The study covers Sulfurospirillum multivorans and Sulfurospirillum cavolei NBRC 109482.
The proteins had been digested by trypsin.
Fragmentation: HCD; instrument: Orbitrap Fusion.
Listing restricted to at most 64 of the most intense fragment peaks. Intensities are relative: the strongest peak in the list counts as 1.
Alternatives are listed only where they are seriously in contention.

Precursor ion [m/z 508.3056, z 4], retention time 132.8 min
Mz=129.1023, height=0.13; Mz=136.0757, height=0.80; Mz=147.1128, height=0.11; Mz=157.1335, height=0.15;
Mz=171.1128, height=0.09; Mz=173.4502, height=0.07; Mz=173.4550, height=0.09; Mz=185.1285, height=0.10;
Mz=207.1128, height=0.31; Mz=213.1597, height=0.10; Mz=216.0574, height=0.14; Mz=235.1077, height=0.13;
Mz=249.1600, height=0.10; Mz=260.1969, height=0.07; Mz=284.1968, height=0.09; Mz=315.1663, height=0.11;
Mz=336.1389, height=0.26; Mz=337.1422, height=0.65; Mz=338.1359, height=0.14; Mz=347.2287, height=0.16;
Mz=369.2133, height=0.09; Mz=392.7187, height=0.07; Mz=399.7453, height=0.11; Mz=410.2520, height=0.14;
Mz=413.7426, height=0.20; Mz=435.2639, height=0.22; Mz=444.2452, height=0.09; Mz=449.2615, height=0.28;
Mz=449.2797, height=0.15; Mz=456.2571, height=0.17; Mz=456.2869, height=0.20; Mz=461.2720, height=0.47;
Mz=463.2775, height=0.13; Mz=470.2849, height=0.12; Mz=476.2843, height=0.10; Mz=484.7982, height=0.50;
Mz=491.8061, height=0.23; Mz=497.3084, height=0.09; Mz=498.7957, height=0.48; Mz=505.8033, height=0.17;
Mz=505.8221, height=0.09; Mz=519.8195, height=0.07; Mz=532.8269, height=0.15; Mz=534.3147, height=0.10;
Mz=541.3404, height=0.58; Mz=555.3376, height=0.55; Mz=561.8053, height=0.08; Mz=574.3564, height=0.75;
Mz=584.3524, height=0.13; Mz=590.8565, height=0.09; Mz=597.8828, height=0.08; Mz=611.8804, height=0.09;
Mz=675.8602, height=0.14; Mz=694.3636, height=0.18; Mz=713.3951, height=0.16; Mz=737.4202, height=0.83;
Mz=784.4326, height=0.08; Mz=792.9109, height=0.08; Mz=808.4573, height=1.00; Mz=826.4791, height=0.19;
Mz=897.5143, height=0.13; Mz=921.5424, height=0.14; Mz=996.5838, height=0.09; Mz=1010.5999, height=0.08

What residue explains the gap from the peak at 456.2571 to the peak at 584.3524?
Observed 128.0953, residue mass 128.0950, matched to lysine (K).

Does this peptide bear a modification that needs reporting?
No, none to report.

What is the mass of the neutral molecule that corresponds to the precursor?
2029.193 Da [(m/z − 1.00728) × 4].

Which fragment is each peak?
mz,ion
147.1128,y1 +K
260.1969,y2 +L
347.2287,y3 +S
461.2720,y4 +N
574.3564,y5 +L
737.4202,y6 +Y
369.2133,y6^2+
808.4573,y7 +A
921.5424,y8 +I
456.2571,b4
584.3524,b5 +K
713.3951,b6 +E
826.4791,b7 +I
413.7426,b7^2+
463.2775,b8^2+ +V
996.5838,b9 +A
498.7957,b9^2+
555.3376,b10^2+ +L
611.8804,b11^2+ +I
129.1023,y1-18
444.2452,y4-17
157.1335,int AL-28
171.1128,int VA
185.1285,int AL
207.1128,int AY-28
213.1597,int IV
235.1077,int AY
284.1968,int IVA
315.1663,int LNS
136.0757,immonium Y

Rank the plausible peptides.
RGEIKEIVALIAYLNSLK - very high

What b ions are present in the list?
b4, b5, b6, b7, b8, b9, b10 and b11.

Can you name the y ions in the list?
y1, y2, y3, y4, y5, y6, y7 and y8.

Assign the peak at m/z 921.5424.
You are looking at y8 at m/z 921.5424, which corresponds to the last 8 residues (IAYLNSLK), charge 1+.

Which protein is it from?
Cbb3-type cytochrome c oxidase subunit CcoO (ccoO, A0AA86AN52, Sulfurospirillum multivorans), residues 204 to 221.